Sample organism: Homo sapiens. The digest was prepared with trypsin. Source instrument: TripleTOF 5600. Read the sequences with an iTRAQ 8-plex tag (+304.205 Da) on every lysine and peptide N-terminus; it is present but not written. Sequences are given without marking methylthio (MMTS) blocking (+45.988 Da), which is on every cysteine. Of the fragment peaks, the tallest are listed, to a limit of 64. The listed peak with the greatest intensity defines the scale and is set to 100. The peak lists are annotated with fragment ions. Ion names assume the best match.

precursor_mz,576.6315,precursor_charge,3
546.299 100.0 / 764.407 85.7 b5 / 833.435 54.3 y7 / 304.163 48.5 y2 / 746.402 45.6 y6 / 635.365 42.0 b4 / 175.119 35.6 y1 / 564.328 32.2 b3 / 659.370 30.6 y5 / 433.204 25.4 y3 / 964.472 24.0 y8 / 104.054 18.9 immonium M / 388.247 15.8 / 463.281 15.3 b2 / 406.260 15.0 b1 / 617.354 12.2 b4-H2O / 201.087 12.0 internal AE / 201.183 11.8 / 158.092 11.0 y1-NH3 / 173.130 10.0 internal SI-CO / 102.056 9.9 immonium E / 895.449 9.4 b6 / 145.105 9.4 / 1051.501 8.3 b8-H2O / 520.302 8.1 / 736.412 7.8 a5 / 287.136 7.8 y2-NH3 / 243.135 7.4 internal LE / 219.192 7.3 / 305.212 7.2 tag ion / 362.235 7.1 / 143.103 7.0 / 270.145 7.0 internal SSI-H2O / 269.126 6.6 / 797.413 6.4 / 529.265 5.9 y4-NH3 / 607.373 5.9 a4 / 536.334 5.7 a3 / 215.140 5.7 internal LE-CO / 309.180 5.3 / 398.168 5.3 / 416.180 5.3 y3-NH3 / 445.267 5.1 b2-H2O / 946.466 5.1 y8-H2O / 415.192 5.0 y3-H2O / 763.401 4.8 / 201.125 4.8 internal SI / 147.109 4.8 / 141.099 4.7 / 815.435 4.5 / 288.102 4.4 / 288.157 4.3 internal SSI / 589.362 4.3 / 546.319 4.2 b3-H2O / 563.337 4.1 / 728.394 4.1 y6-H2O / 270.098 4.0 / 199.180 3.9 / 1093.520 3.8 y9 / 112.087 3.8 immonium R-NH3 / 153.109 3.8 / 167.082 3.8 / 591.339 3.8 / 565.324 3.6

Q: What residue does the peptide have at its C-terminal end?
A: The residue is arginine (R).

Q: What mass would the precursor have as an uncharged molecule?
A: The calculation (m/z − 1.00728) × 3 returns 1726.873 Da.

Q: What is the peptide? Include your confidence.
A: TGTAEMSSILEER
Confidence: confident